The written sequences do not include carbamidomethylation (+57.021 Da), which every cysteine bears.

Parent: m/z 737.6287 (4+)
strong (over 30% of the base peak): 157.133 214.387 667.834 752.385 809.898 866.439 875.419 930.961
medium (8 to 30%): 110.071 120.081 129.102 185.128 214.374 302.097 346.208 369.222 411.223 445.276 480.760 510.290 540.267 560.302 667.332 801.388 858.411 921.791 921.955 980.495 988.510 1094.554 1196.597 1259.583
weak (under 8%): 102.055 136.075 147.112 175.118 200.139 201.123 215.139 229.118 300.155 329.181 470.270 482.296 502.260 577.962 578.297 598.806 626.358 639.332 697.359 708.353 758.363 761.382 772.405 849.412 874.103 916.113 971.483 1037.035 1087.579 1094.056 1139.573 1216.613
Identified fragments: 147.112 (y1 +K) | 346.208 (y3 +QA) | 445.276 (y4 +V) | 560.302 (y5 +D) | 697.359 (y6 +H) | 1139.573 (y10) | 1196.597 (y11 +G) | 598.806 (y11^2) | 667.332 (y12^2 +H) | 752.385 (y14^2 +GI) | 809.898 (y15^2 +N[Deamidated]) | 540.267 (y15^3) | 866.439 (y16^2 +I) | 577.962 (y16^3) | 930.961 (y17^2 +E) | 980.495 (y18^2 +V) | 1037.035 (y19^2 +L) | 1094.056 (y20^2 +N) | 772.405 (y21^3 +K) | 921.791 (y25^3) | 185.128 (b2 +AI) | 300.155 (b3 +D) | 761.382 (b7) | 875.419 (b8 +N) | 988.510 (b9 +L) | 1087.579 (b10 +V) | 1216.613 (b11 +E) | 129.102 (y1-H2O) | 200.139 (y2-H2O) | 201.123 (y2-NH3) | 329.181 (y3-NH3) | 801.388 (y15-NH3^2) | 921.955 (y17-H2O^2) | 971.483 (b9-NH3) | 157.133 (a2) | 215.139 (internal-TI) | 229.118 (internal-ID) | 302.097 (internal-DDA) | 102.055 (E immonium) | 110.071 (H immonium) | 120.081 (F immonium) | 578.297 (y16^3 M+1) | 667.834 (y12^2 M+1) | 1094.554 (y20^2 M+1)
Proposed peptides:
- AIDDAFKNLVEIN[Deamidated]GIHGNTINHDVQAK, probability 99%
Modified residues: deamidation on N13
Intensity explained: 79%
Bond coverage: 18 of 26
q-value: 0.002
Source protein: Small ribosomal subunit protein uS5 (rpsE, B9L6L6)
Position in protein: 68-94
Neutral mass: 2946.486 Da

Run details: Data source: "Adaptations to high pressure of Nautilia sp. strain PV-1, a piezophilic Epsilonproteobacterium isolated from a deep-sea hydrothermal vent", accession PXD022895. Sample organism: Nautilia sp. PV-1. Sample details: strain: PV-1; material: cells; genome: NZ_CP026530. Digestion enzyme: trypsin. The measurements were made on Q Exactive HF.